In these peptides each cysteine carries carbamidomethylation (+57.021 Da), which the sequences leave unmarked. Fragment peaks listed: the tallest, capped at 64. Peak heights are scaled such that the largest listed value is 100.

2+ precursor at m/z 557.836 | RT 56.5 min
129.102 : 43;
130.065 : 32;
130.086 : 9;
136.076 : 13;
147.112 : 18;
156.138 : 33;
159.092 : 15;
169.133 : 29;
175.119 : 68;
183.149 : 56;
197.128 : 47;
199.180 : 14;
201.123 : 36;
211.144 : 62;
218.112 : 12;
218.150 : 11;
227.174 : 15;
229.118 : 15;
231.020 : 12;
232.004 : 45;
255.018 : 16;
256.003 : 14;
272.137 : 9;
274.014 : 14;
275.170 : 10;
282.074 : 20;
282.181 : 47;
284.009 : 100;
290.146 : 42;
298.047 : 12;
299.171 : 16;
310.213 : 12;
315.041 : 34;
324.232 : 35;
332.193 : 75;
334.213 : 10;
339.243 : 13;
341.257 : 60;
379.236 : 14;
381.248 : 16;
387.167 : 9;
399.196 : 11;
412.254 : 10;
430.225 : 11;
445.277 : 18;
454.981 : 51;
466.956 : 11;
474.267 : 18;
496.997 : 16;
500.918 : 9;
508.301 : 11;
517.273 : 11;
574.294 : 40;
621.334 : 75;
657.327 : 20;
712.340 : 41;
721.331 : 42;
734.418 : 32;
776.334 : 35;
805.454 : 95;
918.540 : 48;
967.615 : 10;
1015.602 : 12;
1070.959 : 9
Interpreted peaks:
mz,ion
175.12,y1 +R
290.15,y2 +N[+0.9840]
474.27,y4 +AL
621.33,y5 +F
734.42,y6 +L
805.45,y7 +A
918.54,y8 +L
1015.60,y9 +P
508.30,y9++
197.13,b2 +VP
310.21,b3 +L
381.25,b4 +A
272.14,y2-H2O
169.13,a2
282.18,int PLA
Interpretation: VPLALFALN[+0.9840]R, 0.98
Chemical formula: C53H87N13O13
Monoisotopic mass: 1113.6546 Da
Intensity explained: 31%
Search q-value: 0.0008
Organism: Homo sapiens
Order not shown by the fragments: A7-L8

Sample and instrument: The sample derives from Homo sapiens. Lens regions homogenized and split into water-soluble, urea-soluble and urea-insoluble fractions; reduced, alkylated, trypsin-digested, STAGE-tip cleaned; nanoLC C18 90-min gradient, Q Exactive Plus, data-dependent HCD MS/MS. Sample conditions: material: lens fiber cells; extract: urea-insoluble fraction; lens region: outer nucleus. Enzymatic digestion was performed using trypsin. Fragmentation mode: HCD.